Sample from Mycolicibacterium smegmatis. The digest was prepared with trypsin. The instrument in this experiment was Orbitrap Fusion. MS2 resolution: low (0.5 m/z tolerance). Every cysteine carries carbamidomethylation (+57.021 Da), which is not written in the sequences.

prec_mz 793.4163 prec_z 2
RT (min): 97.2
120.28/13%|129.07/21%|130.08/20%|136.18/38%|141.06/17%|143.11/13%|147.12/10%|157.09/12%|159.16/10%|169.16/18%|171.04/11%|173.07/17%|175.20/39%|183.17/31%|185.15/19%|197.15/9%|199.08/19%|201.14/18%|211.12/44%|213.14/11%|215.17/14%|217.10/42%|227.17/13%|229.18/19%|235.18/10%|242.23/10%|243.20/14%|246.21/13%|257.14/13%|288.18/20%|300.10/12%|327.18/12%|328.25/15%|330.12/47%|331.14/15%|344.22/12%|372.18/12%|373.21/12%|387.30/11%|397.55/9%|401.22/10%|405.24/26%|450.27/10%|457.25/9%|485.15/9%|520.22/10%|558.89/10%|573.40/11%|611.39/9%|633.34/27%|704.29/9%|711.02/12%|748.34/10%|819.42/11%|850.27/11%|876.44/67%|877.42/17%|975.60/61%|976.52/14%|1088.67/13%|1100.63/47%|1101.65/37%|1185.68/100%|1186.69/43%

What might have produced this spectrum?
TDLAPLVGADLDVMR
Confidence: confident, 99%

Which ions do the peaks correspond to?
* 157.09 = y1-H2O
* 175.20 = y1
* 199.08 = b2-H2O
* 217.10 = b2
* 288.18 = y2-H2O
* 330.12 = b3
* 373.21 = a4
* 387.30 = y3-H2O
* 401.22 = b4
* 405.24 = y3
* 520.22 = y4
* 611.39 = b6
* 633.34 = y5
* 748.34 = y6
* 819.42 = y7
* 876.44 = y8
* 877.42 = y8 13C
* 975.60 = y9
* 976.52 = y9 13C
* 1088.67 = y10
* 1185.68 = y11
* 1186.69 = y11 13C

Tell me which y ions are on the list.
y1, y3, y4, y5, y6, y7, y8, y9, y10 and y11.

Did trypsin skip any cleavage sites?
Missed sites: 0.